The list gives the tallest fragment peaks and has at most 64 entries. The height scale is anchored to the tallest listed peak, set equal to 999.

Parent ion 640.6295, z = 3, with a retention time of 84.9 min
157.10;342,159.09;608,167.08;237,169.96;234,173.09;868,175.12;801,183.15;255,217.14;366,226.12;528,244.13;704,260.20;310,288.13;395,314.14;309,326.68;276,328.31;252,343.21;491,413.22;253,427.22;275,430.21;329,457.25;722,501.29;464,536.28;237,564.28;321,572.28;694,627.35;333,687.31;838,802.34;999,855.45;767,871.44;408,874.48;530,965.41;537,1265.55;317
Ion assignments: 175.12 = y1 +R | 343.21 = y3 +PA | 457.25 = y4 +N | 572.28 = y5 +D | 687.31 = y6 +N(+0.98) | 802.34 = y7 +D | 965.41 = y8 +Y | 157.10 = b2 +VG | 226.12 = int. AGP | 314.14 = int. PSE | 427.22 = int. PSEL
Best hit: VGAGPFPSELYDN(+0.98)DNPAR (confidence 90%)
Mods: deamidation on N13
Formula: C84H122N22O30
Calculated mass: 1918.8697 Da
Protein: Adenylosuccinate synthetase (purA, Q1LLK1)
Location: 281-298
Protein's organism: Cupriavidus metallidurans
Precursor neutral mass: 1918.867 Da
Order taken from the database: V1-G2, A3-L10, P16-A17

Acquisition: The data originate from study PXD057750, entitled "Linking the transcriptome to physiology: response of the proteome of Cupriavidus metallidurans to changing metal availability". Sample from Cupriavidus metallidurans CH34. The sample: medium: Tris-buffered mineral salt medium with sodium gluconate. Enzymatic digestion was performed using trypsin. The fragmentation method was HCD, and the measurements were made on Orbitrap Exploris 480.